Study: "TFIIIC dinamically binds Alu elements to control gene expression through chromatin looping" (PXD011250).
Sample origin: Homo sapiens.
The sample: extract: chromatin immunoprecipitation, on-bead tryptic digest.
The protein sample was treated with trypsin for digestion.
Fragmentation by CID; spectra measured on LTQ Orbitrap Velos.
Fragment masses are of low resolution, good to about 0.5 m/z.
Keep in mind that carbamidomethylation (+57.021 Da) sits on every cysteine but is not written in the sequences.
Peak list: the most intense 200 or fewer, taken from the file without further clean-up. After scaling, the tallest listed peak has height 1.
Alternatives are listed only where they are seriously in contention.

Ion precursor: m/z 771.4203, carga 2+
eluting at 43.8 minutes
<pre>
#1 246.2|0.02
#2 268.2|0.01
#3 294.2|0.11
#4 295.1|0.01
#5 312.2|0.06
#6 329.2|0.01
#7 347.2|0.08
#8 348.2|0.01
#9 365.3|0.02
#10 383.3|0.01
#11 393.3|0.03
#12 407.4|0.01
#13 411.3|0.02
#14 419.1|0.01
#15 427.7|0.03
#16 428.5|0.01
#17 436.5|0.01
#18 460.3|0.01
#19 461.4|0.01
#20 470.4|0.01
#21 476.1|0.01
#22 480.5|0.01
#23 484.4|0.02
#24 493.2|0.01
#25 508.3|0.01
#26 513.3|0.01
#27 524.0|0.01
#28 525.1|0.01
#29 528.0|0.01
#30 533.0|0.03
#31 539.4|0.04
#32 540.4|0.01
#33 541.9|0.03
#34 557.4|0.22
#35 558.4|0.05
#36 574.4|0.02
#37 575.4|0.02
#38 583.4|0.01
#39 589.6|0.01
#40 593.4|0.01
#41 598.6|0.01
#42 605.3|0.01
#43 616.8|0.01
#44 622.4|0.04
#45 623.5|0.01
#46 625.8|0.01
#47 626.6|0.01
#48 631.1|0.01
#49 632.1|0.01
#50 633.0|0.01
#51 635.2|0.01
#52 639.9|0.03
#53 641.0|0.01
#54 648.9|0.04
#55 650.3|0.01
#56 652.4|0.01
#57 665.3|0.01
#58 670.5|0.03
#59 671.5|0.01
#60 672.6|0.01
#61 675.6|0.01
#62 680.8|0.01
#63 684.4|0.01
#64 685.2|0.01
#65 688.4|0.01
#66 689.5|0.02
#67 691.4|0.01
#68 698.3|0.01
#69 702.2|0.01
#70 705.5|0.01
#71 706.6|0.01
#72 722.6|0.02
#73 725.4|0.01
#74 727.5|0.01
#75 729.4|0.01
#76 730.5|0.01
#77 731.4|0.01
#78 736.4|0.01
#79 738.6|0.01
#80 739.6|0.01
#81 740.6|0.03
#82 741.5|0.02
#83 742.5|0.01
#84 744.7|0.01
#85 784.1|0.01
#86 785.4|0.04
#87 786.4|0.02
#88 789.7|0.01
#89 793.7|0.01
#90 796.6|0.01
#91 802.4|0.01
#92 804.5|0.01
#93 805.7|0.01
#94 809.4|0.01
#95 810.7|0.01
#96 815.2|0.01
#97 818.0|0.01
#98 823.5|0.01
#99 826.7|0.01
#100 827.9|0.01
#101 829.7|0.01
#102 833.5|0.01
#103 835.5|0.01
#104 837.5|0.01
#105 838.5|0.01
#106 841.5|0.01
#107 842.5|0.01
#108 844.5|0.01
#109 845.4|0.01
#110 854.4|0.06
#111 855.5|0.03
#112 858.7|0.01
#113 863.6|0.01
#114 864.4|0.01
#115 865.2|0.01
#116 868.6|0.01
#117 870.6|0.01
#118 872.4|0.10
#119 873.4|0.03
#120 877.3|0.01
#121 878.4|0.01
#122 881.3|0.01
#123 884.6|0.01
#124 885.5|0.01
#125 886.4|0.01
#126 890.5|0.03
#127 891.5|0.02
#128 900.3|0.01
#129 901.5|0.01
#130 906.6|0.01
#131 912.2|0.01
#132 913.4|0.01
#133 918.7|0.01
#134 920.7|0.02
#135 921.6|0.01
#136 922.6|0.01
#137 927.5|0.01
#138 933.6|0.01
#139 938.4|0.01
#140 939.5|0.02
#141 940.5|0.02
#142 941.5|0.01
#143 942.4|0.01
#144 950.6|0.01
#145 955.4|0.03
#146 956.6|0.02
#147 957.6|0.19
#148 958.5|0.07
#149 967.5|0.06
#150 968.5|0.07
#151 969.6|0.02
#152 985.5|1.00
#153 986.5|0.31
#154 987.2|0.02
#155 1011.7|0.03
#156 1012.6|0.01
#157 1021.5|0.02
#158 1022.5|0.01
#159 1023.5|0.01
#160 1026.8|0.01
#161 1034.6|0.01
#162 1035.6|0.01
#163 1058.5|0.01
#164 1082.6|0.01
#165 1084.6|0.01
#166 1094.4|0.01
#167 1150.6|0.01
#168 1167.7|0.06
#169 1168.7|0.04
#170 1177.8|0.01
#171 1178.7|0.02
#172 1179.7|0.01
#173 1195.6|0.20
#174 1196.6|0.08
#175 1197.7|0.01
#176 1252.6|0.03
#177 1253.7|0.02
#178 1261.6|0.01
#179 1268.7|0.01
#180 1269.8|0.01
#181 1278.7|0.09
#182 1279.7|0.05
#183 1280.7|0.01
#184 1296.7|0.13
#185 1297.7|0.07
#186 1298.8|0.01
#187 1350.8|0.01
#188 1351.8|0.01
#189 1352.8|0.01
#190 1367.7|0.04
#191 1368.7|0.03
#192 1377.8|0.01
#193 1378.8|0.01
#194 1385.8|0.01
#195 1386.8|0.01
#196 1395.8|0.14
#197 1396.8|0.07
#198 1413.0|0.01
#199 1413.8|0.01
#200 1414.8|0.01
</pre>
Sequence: RSTYNYSLPITVK (almost certain)
Theoretical neutral mass: 1540.8249 Da | Backbone bonds with an ion: 7 of 12 | From protein: General transcription factor 3C polypeptide 5 (GTF3C5, Q9Y5Q8) | Protein's organism: Homo sapiens | Order not fixed by the main ion series: R1-N5, P9-I10
Peak identities: 347.2 = y3, 557.4 = y5, 670.5 = y6, 622.4 = b5, 785.4 = b6, 872.4 = b7, 985.5 = b8, 1195.6 = b10, 1296.7 = b11, 1395.8 = b12, 539.4 = y5-H2O, 740.6 = y7-NH3, 854.4 = b7-H2O, 967.5 = b8-H2O, 968.5 = b8-NH3, 1278.7 = b11-H2O, 957.6 = a8, 1167.7 = a10, 540.4 = y5-H2O 13C, 558.4 = y5 13C, 623.5 = b5 13C, 671.5 = y6 13C, 741.5 = y7-NH3 13C, 786.4 = b6 13C, 873.4 = b7 13C, 969.6 = b8-NH3 13C, 986.5 = b8 13C, 1196.6 = b10 13C, 1297.7 = b11 13C, 1396.8 = b12 13C